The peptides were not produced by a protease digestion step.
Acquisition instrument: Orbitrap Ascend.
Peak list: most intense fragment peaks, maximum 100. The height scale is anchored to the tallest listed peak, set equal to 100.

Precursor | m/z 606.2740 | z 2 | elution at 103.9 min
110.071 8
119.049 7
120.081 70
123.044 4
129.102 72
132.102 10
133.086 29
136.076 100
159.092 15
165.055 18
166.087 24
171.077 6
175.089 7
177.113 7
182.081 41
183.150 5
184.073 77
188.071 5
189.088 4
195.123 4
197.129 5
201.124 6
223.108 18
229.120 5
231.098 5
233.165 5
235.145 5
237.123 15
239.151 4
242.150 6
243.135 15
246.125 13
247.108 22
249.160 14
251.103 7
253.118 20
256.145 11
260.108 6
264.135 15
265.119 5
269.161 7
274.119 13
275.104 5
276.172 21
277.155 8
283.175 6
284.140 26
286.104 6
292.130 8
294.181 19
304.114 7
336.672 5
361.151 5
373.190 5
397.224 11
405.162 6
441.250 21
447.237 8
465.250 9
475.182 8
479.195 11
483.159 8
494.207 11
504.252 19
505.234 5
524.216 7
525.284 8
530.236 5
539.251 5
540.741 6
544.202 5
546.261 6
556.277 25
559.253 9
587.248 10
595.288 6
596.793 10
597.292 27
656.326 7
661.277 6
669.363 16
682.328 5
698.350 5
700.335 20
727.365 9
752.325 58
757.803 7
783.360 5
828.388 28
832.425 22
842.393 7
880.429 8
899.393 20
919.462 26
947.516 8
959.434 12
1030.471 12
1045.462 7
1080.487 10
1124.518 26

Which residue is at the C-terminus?
Tyrosine (Y)

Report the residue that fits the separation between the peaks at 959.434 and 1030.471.
Gap: 71.037 | Match: alanine (A) | Residue mass: 71.037

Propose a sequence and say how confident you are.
{"STDPWIQMAY": 0.99}

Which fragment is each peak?
136.076 -> immonium Y, 159.092 -> immonium W, 171.077 -> b2-H2O+, 182.081 -> y1+, 189.088 -> b2+, 253.118 -> y2+, 286.104 -> b3-H2O+, 304.114 -> b3+, 373.190 -> int(IQM), 397.224 -> int(PWI), 494.207 -> y4-H2O+, 525.284 -> int(PWIQ), 559.253 -> a5+, 587.248 -> b5+, 656.326 -> int(PWIQM), 682.328 -> b6-H2O+, 700.335 -> b6+, 727.365 -> int(PWIQMA), 828.388 -> b7+, 959.434 -> b8+, 1030.471 -> b9+, 1124.518 -> y9+
Probable co-eluting peptide: QYSYIDFKF [z=2] - 166.087 -> y1+, 292.130 -> b2+, 294.181 -> y2+, 441.250 -> y3+, 556.277 -> y4+, 669.363 -> y5+, 832.425 -> y6+, 919.462 -> y7+